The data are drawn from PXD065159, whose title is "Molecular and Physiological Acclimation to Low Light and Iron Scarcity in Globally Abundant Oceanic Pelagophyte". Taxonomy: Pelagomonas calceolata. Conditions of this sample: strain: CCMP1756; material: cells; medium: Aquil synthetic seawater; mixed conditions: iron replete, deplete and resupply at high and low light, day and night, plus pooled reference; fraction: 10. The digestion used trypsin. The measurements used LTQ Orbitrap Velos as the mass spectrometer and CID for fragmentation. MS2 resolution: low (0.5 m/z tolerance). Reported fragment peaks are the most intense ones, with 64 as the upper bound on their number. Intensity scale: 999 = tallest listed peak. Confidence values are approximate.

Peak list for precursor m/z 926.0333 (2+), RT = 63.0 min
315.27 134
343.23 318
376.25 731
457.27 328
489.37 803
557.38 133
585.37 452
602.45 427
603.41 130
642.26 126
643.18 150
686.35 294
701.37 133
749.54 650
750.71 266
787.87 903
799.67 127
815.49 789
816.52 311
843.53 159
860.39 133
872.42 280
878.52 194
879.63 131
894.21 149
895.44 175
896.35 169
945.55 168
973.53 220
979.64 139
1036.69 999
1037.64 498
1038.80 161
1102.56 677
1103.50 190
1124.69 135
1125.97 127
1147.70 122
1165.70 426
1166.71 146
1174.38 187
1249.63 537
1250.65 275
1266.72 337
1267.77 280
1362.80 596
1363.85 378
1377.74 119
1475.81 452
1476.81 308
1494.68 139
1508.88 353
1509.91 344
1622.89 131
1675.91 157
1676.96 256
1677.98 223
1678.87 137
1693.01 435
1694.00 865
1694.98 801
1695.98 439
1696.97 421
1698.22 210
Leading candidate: (tmt)-LNQTEGTEFILK(tmt)
Reliability: 0.99
Mods: a TMT 6/10/11-plex tag on the N-terminus and a TMT 6/10/11-plex tag on K12 | Elemental formula: C78[13C]8H141N17[15N]2O25 | Calculated monoisotopic mass: 1850.0555 Da | Error: -1.9 ppm | Explained intensity: 66% | Protein match: SAP domain-containing protein (PECAL_2P20200, A0A8J2WVG9) | Position in protein: 436-447 | Taxon: Pelagomonas calceolata
Fragment ions:
* 1036.69 = y7
* 489.37 = y2
* 815.49 = b5
* 376.25 = y1
* 1102.56 = b8
* 749.54 = y4
* 1362.80 = b10
* 1249.63 = b9
* 1037.64 = y7 isotope
* 1475.81 = b11
* 585.37 = b3
* 602.45 = y3
* 1165.70 = y8
* 1363.85 = b10 isotope
* 1508.88 = y11
* 1509.91 = y11 isotope
* 1266.72 = y9
* 457.27 = b2
* 343.23 = b1
* 816.52 = b5 isotope
* 1476.81 = b11 isotope
* 686.35 = b4
* 872.42 = b6
* 1267.77 = y9 isotope
* 1250.65 = b9 isotope
* 750.71 = y4 isotope
* 973.53 = b7
* 878.52 = y5
* 1103.50 = b8 isotope
* 945.55 = a7
* 1166.71 = y8 isotope
* 979.64 = y6
* 315.27 = a1
* 557.38 = a3
* 879.63 = y5 isotope
* 603.41 = y3 isotope
* 1147.70 = y8-H2O
* 1377.74 = y10-NH3